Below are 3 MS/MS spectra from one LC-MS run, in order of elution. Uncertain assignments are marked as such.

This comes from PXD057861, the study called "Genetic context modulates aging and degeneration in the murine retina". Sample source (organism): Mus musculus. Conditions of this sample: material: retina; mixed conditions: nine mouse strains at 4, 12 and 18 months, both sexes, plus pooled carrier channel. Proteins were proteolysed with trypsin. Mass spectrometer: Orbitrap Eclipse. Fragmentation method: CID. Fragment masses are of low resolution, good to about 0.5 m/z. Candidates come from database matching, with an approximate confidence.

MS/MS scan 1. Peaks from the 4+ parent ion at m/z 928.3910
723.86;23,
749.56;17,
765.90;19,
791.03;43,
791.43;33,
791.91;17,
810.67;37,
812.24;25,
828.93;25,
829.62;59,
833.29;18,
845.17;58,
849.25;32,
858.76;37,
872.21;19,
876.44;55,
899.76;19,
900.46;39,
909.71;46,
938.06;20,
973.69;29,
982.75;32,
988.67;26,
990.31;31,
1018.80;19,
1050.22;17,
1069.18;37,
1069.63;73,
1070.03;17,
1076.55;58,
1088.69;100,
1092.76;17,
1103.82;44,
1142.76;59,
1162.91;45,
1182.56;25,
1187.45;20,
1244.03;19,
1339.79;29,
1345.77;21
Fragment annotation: none
Call: not identified

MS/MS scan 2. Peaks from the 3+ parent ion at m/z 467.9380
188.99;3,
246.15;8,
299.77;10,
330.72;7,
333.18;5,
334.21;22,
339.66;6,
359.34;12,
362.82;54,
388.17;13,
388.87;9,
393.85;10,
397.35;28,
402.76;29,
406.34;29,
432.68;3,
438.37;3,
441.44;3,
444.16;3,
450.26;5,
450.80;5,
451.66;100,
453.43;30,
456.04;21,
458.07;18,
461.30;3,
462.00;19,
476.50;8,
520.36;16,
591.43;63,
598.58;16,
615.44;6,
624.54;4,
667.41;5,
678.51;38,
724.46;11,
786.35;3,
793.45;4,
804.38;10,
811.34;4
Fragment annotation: y1 +K(tmtpro) (451.66), y3 +WS (724.46), y3++ (362.82), y4++ +S (406.34), b3 +(tmtpro)-AQS (591.43), b4 +S (678.51), y2-H2O (520.36), y4-H2O++ (397.35), precursor-H2O+++ (462.00)
Call: (tmtpro)-AQSSWSK(tmtpro) 30%

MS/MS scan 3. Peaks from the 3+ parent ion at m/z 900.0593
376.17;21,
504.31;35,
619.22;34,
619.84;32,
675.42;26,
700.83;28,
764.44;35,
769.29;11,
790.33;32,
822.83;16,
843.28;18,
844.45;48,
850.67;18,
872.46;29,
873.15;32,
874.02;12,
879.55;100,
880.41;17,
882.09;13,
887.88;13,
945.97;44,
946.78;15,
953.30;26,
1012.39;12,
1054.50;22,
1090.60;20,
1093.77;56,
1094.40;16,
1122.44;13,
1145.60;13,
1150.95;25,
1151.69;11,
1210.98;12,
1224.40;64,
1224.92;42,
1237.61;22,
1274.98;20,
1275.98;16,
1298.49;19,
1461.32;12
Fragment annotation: none
Call: no confident match